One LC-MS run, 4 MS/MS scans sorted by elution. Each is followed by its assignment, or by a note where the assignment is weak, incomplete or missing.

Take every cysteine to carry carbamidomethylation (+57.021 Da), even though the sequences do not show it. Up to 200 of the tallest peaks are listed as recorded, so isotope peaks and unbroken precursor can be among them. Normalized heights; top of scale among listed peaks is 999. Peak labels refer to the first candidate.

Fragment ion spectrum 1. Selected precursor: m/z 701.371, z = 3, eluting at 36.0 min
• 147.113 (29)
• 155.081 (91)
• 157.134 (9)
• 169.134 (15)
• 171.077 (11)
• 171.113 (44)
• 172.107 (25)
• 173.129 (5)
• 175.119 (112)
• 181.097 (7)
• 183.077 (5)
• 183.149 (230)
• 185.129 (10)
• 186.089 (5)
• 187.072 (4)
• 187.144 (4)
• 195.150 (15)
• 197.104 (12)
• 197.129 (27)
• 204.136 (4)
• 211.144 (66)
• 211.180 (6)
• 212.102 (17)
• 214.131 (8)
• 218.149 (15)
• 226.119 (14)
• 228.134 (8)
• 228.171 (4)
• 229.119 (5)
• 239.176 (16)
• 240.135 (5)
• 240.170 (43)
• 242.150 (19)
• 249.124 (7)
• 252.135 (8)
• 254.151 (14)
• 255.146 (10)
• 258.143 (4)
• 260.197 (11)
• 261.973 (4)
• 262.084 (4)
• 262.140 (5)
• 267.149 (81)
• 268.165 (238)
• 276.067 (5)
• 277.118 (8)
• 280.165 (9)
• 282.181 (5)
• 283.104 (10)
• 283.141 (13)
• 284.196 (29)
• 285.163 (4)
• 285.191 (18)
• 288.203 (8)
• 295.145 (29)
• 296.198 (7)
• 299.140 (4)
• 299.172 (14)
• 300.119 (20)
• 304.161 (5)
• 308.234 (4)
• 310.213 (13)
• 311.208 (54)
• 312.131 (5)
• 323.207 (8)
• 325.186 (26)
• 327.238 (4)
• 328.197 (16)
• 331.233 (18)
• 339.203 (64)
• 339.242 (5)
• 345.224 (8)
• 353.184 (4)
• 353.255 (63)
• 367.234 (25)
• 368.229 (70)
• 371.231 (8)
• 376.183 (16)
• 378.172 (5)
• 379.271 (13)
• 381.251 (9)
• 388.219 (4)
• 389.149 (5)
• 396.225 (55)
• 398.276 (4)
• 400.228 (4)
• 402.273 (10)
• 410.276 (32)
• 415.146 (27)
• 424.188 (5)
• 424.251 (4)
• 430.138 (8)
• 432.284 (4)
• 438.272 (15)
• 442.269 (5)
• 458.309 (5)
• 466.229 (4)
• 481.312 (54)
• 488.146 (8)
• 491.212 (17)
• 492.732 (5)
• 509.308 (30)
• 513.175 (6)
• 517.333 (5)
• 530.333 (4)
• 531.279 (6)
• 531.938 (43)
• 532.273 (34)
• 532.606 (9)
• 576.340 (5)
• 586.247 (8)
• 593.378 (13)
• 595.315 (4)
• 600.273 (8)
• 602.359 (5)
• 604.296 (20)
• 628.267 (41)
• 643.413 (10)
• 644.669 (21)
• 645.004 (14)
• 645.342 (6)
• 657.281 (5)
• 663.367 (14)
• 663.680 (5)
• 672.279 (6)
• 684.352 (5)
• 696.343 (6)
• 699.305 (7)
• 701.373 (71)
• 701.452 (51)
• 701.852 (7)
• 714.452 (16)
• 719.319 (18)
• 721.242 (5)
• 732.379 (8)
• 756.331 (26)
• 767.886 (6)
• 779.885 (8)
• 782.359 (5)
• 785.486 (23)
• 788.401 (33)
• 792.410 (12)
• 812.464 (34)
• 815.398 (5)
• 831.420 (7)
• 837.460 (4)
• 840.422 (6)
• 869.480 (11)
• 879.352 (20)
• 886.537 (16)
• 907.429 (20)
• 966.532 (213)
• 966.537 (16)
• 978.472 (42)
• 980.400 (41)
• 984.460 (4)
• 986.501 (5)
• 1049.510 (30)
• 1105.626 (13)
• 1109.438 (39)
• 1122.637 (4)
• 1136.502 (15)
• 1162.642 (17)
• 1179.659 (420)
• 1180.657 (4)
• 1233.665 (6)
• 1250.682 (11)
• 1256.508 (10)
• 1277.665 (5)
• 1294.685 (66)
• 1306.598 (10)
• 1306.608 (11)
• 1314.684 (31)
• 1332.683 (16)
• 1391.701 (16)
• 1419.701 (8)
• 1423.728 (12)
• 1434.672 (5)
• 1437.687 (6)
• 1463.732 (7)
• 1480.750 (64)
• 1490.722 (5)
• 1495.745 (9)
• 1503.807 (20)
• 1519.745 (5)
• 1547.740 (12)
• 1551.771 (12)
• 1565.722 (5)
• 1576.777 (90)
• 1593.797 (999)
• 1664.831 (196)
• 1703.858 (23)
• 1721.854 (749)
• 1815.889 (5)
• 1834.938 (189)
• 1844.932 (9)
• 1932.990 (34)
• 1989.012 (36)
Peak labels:
175.119	y1
288.203	y2
345.224	y3
458.309	y4
602.359	y6
812.464	y8
869.480	y9
966.537	y10
1122.637	y11
1179.659	y12
1294.685	y13
1423.728	y14
1480.750	y15
1593.797	y16
1664.831	y17
1721.854	y18
1834.938	y19
644.669	y20+++
1989.012	y21
663.680	y21+++
171.113	b2
268.165	b3
381.251	b4
438.272	b5
509.308	b6
328.197	y3-NH3
1162.642	y12-NH3
1277.665	y13-NH3
1463.732	y15-NH3
1576.777	y16-NH3
788.401	y16-H2O++
1703.858	y18-H2O
986.501	y21-NH3++
240.170	a3
353.255	a4
410.276	a5
481.312	a6
701.373	precursor+++
155.081	internal-GP
171.077	internal-P(+15.99)G
183.149	internal-PL-CO
187.072	internal-GE
211.144	internal-PL
214.131	internal-GR
240.135	internal-GSI-H2O
242.150	internal-LGA
252.135	internal-PGP
258.143	internal-GSI
284.196	internal-IGI
300.119	internal-P(+15.99)GE
325.186	internal-GPLG
339.203	internal-PLGA
371.231	internal-SIGI
415.146	internal-P(+15.99)GED
628.267	internal-P(+15.99)GEDGR
645.004	y20+++ iso1
645.342	y20+++ iso2
1180.657	y12 iso1
Best candidate: LGPLGAP(+15.99)GEDGRPGPP(+15.99)GSIGIR, 70%
Measured neutral mass: 2101.091 Da

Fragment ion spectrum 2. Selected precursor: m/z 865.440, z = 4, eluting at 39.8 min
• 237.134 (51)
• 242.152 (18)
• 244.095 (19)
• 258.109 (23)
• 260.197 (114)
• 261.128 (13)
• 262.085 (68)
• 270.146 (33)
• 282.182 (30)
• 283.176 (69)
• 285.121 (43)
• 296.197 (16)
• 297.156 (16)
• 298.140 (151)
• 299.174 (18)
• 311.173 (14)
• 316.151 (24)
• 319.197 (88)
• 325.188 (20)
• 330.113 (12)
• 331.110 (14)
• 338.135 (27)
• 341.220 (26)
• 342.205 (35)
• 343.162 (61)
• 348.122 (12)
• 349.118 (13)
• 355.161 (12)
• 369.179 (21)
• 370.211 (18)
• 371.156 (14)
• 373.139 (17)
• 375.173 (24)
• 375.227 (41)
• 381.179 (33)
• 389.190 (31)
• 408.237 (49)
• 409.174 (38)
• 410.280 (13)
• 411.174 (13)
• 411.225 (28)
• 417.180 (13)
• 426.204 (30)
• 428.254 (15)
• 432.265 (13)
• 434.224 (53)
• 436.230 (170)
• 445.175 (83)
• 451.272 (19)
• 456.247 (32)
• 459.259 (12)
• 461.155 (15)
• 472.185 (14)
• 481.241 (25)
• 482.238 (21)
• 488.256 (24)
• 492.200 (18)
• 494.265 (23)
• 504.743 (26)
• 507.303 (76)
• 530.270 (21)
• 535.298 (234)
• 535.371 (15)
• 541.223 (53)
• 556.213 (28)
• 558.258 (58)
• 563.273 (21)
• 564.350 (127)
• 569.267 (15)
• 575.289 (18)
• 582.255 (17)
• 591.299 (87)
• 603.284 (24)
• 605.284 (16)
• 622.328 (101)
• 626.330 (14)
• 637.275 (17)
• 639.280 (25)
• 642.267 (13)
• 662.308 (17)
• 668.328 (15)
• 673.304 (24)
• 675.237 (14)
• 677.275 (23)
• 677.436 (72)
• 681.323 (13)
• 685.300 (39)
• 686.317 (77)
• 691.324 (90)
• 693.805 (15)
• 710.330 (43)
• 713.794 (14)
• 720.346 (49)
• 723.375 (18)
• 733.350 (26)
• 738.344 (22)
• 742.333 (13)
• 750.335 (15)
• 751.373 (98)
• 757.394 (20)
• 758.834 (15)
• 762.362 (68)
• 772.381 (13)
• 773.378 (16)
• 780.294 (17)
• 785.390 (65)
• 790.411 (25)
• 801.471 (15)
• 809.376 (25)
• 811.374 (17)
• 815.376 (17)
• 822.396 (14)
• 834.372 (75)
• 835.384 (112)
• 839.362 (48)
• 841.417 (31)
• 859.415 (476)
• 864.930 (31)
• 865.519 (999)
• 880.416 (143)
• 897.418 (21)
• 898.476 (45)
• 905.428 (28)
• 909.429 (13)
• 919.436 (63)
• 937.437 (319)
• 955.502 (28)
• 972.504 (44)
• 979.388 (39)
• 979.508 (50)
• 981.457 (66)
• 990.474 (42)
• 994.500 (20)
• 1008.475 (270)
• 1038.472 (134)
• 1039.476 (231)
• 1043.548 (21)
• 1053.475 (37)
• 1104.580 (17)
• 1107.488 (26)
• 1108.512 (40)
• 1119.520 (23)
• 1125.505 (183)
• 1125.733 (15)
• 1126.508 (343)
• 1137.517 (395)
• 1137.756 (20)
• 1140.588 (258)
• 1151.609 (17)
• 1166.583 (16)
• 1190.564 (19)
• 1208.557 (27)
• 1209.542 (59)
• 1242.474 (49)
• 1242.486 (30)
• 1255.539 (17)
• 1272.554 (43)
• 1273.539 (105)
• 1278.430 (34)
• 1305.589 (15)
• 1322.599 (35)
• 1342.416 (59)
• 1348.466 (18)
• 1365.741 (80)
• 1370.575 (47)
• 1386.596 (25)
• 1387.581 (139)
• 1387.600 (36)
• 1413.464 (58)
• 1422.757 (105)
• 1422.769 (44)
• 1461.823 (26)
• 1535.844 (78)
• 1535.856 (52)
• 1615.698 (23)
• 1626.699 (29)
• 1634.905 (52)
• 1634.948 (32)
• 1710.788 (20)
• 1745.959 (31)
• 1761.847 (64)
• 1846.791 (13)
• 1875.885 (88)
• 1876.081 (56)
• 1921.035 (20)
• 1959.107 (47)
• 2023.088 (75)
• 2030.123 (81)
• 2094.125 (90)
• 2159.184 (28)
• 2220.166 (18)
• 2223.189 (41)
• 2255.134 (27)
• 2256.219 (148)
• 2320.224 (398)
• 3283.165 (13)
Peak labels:
319.197	y3
434.224	y4
563.273	y5
691.324	y7
762.362	y8
859.415	y9
972.504	y10
1140.588	y12
1365.741	y14
1422.757	y15
1535.844	y16
1634.905	y17
2023.088	y20
2094.125	y21
2320.224	y23
299.174	b3
436.230	b4
535.298	b5
622.328	b6
751.373	b7
880.416	b8
937.437	b9
1008.475	b10
504.743	b10++
1137.517	b11
569.267	b11++
626.330	y13-NH3++
2030.123	y21-CH4SO
2256.219	y23-CH4SO
1151.609	y23-H2O++
408.237	a4
507.303	a5
723.375	a7
237.134	internal-VH
242.152	internal-LQ
258.109	internal-EGA
261.128	internal-M(+15.99)L
282.182	internal-PAL
283.176	internal-GPK
297.156	internal-PAGA
298.140	internal-AEP
316.151	internal-VSE
330.113	internal-EAM(+15.99)-H2O
341.220	internal-LQV
348.122	internal-EAM(+15.99)
355.161	internal-GAEP
445.175	internal-PEAM(+15.99)
488.256	internal-M(+15.99)LQV
541.223	internal-PAGAED
558.258	internal-PEAM(+15.99)L
686.317	internal-PEAM(+15.99)LQ
Best candidate: AQVHVSEEGAEPEAM(+15.99)LQVLGPKPALPAGAEDTAK picked at isotope +2, 90%; alternatively AQVHVSEEGAEP(+15.99)EAMLQVLGPKPALPAGAEDTAK picked at isotope +2, 10%
Too few site-determining ions to place the modification firmly.
Elemental formula: C149H242N40O52S
Monoisotopic mass: 3455.7242 Da
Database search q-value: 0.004
Measured neutral mass: 3457.731 Da (M+2 peak)

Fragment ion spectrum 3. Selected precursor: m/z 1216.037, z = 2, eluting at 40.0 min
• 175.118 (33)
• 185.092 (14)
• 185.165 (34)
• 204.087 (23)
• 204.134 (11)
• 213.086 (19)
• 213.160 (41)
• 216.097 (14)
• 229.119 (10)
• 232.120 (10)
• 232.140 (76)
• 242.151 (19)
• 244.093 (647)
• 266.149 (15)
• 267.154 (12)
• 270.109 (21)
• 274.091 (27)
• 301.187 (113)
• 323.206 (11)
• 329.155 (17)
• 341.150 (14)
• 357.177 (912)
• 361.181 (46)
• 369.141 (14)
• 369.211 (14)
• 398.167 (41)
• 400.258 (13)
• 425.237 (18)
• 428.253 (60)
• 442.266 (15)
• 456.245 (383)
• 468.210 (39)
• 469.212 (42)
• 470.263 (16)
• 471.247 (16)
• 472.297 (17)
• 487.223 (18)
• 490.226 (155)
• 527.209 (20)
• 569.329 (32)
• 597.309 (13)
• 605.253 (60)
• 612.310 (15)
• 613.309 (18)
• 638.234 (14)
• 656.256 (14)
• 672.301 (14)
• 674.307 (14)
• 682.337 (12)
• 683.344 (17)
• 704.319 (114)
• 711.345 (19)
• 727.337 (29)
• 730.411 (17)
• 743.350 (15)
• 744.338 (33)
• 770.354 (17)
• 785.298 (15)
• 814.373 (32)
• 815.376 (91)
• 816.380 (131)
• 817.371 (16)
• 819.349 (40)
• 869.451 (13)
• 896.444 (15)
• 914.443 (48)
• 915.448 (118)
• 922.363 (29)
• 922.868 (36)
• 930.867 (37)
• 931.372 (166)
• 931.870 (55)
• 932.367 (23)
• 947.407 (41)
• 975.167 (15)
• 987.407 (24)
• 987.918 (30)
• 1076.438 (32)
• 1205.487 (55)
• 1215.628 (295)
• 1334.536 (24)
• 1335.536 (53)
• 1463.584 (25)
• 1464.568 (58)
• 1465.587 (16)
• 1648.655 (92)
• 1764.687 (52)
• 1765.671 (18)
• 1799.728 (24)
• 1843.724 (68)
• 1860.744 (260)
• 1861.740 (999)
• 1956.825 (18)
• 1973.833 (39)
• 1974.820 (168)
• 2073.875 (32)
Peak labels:
175.118	y1
232.140	y2
361.181	y3
490.226	y4
605.253	y5
704.319	y6
819.349	y7
947.407	y8
1076.438	y9
1205.487	y10
1334.536	y11
1463.584	y12
1648.655	y14
1860.744	y16
930.867	y16++
1973.833	y17
987.407	y17++
244.093	b2
357.177	b3
456.245	b4
569.329	b5
1843.724	y16-NH3
922.363	y16-NH3++
216.097	a2
428.253	a4
185.092	internal-PD-CO
185.165	internal-LV-CO
213.086	internal-PD
213.160	internal-LV
242.151	internal-QL
270.109	internal-PDG
398.167	internal-PDGQ
425.237	internal-VIPD
527.209	internal-PDGQE
656.256	internal-PDGQEE
922.868	y16-NH3++ iso1
931.372	y16++ iso1
931.870	y16++ iso2
932.367	y16++ iso3
1335.536	y11 iso1
1861.740	y16 iso1
1974.820	y17 iso1
Best candidate: DQLVIPDGQEEEEQDVDEEGR picked at isotope +2, 99%
Elemental formula: C98H153N27O45
Monoisotopic mass: 2428.0514 Da
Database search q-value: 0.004
Measured neutral mass: 2430.059 Da (M+2 peak)

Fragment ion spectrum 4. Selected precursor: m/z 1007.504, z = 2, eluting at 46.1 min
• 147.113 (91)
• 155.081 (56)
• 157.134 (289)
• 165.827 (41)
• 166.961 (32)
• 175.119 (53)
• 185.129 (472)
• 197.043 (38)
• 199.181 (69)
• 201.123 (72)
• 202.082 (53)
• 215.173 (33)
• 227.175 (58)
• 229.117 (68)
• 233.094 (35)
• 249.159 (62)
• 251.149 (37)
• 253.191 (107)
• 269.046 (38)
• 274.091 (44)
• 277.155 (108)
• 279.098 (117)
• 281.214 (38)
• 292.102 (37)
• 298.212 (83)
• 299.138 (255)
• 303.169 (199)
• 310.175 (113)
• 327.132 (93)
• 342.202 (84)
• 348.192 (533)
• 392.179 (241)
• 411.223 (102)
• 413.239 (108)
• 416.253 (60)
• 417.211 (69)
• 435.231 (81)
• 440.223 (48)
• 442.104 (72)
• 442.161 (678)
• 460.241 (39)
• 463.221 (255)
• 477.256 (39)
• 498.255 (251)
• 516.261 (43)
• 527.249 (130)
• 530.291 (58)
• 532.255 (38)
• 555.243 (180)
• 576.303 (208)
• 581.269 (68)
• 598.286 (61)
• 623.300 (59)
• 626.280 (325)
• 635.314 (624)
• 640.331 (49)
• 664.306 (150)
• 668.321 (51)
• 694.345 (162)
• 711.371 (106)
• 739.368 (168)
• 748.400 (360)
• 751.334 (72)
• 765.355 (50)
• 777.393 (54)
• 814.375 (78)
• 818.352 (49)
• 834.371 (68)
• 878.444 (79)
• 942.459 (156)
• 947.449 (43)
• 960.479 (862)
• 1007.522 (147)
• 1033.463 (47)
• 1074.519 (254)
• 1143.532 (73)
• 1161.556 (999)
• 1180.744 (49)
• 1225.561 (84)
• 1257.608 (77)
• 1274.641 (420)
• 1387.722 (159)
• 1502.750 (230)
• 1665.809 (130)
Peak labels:
147.113	y1
310.175	y2
411.223	y3
498.255	y4
635.314	y5
748.400	y6
960.479	y8
1074.519	y9
1161.556	y10
1274.641	y11
1387.722	y12
1502.750	y13
1665.809	y14
185.129	b2
348.192	b3
626.280	b5
739.368	b6
942.459	y8-H2O
1143.532	y10-H2O
1257.608	y11-NH3
157.134	a2
598.286	a5
711.371	a6
199.181	internal-LI-CO
201.123	internal-IS
202.082	internal-SN
227.175	internal-LI
229.117	internal-DL
249.159	internal-LY-CO
251.149	internal-IH
277.155	internal-LY
279.098	internal-YD
299.138	internal-YY-CO
327.132	internal-YY
342.202	internal-DLI
392.179	internal-YDL
442.161	internal-YYD
555.243	internal-LYYD
Best candidate: ALYYDLISNPDIHSTYK picked at isotope +1, 99%
Elemental formula: C93H137N21O29
Monoisotopic mass: 2011.9891 Da
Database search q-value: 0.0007
Measured neutral mass: 2012.993 Da (M+1 peak)

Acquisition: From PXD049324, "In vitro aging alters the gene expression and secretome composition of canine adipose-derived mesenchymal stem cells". Sample source (organism): Canis lupus familiaris. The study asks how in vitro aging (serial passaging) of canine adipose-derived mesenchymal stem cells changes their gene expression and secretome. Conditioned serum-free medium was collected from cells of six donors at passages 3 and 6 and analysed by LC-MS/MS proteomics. Sample conditions: strain: adipose-derived mesenchymal stem cells; material: secretome (conditioned culture medium); health: healthy donor; medium: serum-free DMEM low glucose, 48 h; extract: TCA/deoxycholate protein precipitation, trypsin digest. Digested with trypsin. Spectra from Q Exactive Plus.